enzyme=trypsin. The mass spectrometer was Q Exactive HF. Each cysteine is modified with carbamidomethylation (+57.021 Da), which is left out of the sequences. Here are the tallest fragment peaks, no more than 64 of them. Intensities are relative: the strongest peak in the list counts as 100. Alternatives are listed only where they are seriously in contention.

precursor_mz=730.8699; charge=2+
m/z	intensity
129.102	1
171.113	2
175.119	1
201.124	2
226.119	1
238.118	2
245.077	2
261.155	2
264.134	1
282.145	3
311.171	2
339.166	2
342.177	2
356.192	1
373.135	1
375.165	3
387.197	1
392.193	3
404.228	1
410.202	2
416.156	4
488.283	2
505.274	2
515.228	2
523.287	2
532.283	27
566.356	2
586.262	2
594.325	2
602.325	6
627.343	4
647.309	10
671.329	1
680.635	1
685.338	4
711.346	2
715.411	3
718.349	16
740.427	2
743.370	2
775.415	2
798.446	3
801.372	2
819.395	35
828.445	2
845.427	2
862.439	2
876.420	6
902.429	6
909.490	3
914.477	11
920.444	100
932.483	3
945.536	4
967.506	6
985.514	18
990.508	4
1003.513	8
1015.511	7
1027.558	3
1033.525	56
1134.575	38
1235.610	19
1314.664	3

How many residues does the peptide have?
Number of residues: 15.

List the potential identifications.
AGPTTLTTADGATQR
Match confidence: firm

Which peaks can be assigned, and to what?
175.119 [y1] | 404.228 [y3] | 532.283 [y5] | 647.309 [y6] | 718.349 [y7] | 819.395 [y8] | 410.202 [y8^2+] | 920.444 [y9] | 1033.525 [y10] | 1134.575 [y11] | 226.119 [b3] | 387.197 [y3-NH3] | 902.429 [y9-H2O] | 1015.511 [y10-H2O] | 1314.664 [y13-H2O] | 523.287 [b6-H2O]
Probable second peptide in the scan: EVDEQM[Oxidation]LNVQNK, 2+, precursor 731.85. Ions: 261.155 [y2] | 488.283 [y4] | 602.325 [y5] | 715.411 [y6] | 990.508 [y8]